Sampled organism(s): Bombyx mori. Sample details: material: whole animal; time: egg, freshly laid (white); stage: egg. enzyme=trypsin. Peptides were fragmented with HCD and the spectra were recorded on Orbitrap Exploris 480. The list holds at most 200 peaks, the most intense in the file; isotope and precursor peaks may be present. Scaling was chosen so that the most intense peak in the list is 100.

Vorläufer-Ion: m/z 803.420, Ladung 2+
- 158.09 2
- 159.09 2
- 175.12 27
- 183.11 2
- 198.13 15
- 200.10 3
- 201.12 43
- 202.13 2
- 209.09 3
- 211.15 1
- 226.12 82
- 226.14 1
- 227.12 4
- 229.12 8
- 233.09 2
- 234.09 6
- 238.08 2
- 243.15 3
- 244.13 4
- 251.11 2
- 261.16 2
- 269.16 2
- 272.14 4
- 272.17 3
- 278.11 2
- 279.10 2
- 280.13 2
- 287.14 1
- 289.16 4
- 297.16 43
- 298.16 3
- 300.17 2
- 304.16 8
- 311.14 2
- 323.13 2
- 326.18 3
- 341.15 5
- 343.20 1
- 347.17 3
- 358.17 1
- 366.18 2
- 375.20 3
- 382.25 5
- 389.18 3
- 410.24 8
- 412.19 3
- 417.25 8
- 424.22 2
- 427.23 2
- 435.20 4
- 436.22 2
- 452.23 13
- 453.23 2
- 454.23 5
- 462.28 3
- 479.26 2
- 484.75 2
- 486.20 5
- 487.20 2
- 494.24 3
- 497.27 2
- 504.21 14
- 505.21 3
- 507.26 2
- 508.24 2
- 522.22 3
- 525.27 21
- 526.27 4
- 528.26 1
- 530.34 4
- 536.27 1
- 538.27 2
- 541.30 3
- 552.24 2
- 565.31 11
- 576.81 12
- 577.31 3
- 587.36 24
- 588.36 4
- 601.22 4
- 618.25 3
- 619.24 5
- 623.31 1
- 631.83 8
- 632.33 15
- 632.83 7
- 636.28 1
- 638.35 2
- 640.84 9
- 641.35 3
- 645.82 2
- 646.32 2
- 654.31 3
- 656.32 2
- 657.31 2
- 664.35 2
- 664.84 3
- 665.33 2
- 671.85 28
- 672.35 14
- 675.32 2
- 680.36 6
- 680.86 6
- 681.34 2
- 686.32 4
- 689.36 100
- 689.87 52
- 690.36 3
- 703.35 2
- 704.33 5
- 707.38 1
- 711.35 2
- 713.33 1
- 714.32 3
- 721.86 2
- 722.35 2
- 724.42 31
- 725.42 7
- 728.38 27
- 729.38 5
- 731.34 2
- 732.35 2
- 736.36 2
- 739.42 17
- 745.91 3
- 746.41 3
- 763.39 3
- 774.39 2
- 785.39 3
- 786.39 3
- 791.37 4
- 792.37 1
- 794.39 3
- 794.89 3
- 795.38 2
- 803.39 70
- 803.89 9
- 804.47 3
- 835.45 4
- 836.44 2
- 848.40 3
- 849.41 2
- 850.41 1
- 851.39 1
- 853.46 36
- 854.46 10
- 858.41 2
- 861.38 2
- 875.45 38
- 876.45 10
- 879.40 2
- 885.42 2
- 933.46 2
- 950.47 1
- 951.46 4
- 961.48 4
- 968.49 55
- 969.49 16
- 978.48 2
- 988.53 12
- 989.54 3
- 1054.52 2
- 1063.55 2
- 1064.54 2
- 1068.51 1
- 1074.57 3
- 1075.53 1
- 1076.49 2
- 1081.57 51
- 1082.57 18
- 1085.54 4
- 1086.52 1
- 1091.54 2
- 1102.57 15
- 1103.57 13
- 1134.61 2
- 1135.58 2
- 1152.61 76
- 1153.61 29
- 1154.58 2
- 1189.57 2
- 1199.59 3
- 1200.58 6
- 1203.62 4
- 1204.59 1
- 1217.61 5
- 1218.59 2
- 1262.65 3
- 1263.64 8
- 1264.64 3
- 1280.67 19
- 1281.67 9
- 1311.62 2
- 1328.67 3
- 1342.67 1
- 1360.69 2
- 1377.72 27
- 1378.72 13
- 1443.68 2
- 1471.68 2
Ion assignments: 175.12: y1 +R, 304.16: y2 +E, 417.25: y3 +I, 530.34: y4 +L, 587.36: y5 +G, 724.42: y6 +H, 853.46: y7 +E, 427.23: y7++, 968.49: y8 +D, 484.75: y8++, 1081.57: y9 +L, 1152.61: y10 +A, 576.81: y10++, 1280.67: y11 +Q, 640.84: y11++, 1377.72: y12 +P, 689.36: y12++, 745.91: y13++ +L, 229.12: b2 +DL, 326.18: b3 +P, 454.23: b4 +Q, 525.27: b5 +A, 158.09: y1-NH3, 287.14: y2-NH3, 707.38: y6-NH3, 835.45: y7-H2O, 836.44: y7-NH3, 951.46: y8-NH3, 1064.54: y9-NH3, 1134.61: y10-H2O, 1135.58: y10-NH3, 1262.65: y11-H2O, 1263.64: y11-NH3, 631.83: y11-H2O++, 632.33: y11-NH3++, 1360.69: y12-NH3, 680.36: y12-H2O++, 680.86: y12-NH3++, 507.26: b5-H2O, 508.24: b5-NH3, 736.36: b7-NH3, 201.12: a2, 497.27: a5, 198.13: int(PQ-CO), 200.10: int(QA), 211.15: int(LP), 226.12: int(PQ), 297.16: int(PQA), 410.24: int(LPQA), 654.31: int(PQALDE), 202.13: a2 iso1, 227.12: int(PQ) iso1, 298.16: int(PQA) iso1, 526.27: b5 iso1, 577.31: y10++ iso1, 588.36: y5 iso1, 632.83: y11-NH3++ iso1, 689.87: y12++ iso1, 725.42: y6 iso1, 746.41: y13++ iso1, 854.46: y7 iso1, 969.49: y8 iso1, 1082.57: y9 iso1, 1153.61: y10 iso1, 1264.64: y11-NH3 iso1, 1281.67: y11 iso1, 1378.72: y12 iso1
Plausible peptides:
  DLPQALDEHGLIER	0.99
Modified residues: none
Elemental formula: C69H112N20O24
Bonds covered: 13 of 13
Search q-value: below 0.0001
Source protein: Uncharacterized protein (692858, A0A8R2G9S0)
Neutral mass: 1604.825 Da
Residues whose order the peaks leave open: none